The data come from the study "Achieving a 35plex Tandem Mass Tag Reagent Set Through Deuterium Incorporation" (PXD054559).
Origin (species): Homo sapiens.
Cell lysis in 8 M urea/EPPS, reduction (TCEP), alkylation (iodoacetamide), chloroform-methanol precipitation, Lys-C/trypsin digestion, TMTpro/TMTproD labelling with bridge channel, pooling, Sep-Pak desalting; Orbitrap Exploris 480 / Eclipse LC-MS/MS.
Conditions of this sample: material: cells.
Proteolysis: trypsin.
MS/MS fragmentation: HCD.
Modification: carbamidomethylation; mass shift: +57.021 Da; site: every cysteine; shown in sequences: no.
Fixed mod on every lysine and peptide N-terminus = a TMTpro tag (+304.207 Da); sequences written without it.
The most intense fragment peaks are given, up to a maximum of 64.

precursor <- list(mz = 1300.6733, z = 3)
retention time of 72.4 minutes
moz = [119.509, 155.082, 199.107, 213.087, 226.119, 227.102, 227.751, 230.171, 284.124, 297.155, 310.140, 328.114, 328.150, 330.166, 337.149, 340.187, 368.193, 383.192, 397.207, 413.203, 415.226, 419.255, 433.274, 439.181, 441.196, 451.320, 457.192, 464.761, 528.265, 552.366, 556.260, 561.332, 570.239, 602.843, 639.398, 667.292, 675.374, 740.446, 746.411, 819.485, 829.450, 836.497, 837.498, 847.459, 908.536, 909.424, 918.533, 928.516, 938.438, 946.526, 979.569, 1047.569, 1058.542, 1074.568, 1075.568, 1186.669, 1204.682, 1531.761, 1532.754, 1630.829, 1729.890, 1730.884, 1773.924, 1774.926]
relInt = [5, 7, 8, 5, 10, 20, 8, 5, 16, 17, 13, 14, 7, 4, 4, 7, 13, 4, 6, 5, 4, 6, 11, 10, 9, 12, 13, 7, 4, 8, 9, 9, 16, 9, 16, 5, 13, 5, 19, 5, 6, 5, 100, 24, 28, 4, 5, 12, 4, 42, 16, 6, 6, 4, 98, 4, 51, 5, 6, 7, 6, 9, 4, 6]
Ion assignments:
internal GPE: 284.124
internal PQA: 297.155
internal PET-H2O: 310.140
internal PDD: 328.114
internal PET: 328.150
internal TVE: 330.166
internal PEL: 340.187
internal PQAA: 368.193
internal VGPE: 383.192
internal GPEL: 397.207
y5++: 419.255
b1: 433.274
internal LPDD: 441.196
y1: 451.320
internal EPET: 457.192
y2: 552.366
internal PETEV: 556.260
b2: 561.332
internal PDDLE: 570.239
y9++: 602.843
y3: 639.398
internal PELPDD: 667.292
y4: 740.446
y5-H2O: 819.485
y5: 837.498
y6: 908.536
y7: 979.569
b7-H2O: 1058.542
y9-H2O: 1186.669
y9: 1204.682
b11: 1532.754
b13: 1730.884
y14: 1773.924
y14 M+1: 1774.926
Possible peptides: {"QQDATVEPETEVVGPELPDDLEPQAAPTSTK": "90%"}
Modifications: only the fixed ones
Chemical formula: C156[13C]14H273N37[15N]4O62
Precursor mass error: +4.1 ppm
Bond coverage: 13 of 30
Protein: DNA-directed RNA polymerase I subunit RPA34 (POLR1G, O15446)
Precursor neutral mass: 3898.998 Da